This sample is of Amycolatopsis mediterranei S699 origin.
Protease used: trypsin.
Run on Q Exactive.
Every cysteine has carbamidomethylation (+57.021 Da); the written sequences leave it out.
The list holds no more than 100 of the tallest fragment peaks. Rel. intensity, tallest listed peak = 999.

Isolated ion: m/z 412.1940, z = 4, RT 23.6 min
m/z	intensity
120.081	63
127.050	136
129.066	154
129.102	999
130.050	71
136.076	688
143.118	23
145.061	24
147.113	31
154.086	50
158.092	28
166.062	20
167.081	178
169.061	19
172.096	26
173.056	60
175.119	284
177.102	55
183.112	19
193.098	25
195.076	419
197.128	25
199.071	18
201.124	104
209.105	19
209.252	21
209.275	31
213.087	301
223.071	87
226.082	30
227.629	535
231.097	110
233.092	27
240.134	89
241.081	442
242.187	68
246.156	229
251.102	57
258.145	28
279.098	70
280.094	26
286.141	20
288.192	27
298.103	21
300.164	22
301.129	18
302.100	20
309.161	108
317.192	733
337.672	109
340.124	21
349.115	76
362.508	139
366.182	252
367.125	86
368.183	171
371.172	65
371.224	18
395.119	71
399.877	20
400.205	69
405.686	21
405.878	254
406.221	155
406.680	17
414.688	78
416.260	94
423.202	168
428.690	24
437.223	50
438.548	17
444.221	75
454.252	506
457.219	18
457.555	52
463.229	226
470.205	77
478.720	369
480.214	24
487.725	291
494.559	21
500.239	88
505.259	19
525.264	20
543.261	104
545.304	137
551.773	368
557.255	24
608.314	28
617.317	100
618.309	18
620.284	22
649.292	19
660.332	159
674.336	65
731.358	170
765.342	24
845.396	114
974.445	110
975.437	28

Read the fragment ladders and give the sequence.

The precursor appears at m/z 412.1940 with charge 4+; its neutral mass is 1644.747 Da.

y ladder, starting at 19.018 for water plus a proton, read from the C-terminus:
y1 175.119: +156.101 = R
y2 246.156: +71.037 = A
y3 317.192: +71.036 = A
y4 454.252: +137.060 = H
y5 617.317: +163.065 = Y
y6 674.336: +57.019 = G
y7 731.358: +57.022 = G
y8 845.396: +114.038 = N
y9 974.445: +129.049 = E
Taking the last y ion from MH+ leaves 671.31 = unidentified residues

So far the sequence reads [671.31]ENGGYHAAR, with masses in place of the unread parts.

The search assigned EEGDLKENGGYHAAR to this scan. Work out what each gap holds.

671.31: EEGDLK, 671.313 by calculation
The peptide's calculated mass is 1644.749 Da.

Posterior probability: 99%
Peak labels: {"136.076": "Imm-Y", "145.061": "internal GD-CO", "158.092": "y(1)-NH3+", "173.056": "internal GD", "175.119": "y(1)+", "209.105": "internal HA", "227.629": "y(4)++", "231.097": "a(2)+", "240.134": "internal KE-H2O", "241.081": "b(2)-H2O+", "242.187": "internal LK", "246.156": "y(2)+", "258.145": "internal KE", "286.141": "internal GDL", "298.103": "b(3)-H2O+", "300.164": "y(3)-NH3+", "301.129": "internal YH", "302.100": "internal EGD", "309.161": "y(5)++", "317.192": "y(3)+", "337.672": "y(6)++", "366.182": "y(7)++", "368.183": "y(10)+++", "405.878": "y(11)+++", "414.688": "y(8)-NH3++", "423.202": "y(8)++", "437.223": "y(4)-NH3+", "444.221": "y(12)+++", "454.252": "y(4)+", "463.229": "y(13)+++", "478.720": "y(9)-H2O++", "487.725": "y(9)++", "543.261": "y(10)-NH3++", "551.773": "y(10)++", "608.314": "y(11)++", "617.317": "y(5)+", "674.336": "y(6)+", "731.358": "y(7)+", "845.396": "y(8)+", "974.445": "y(9)+"}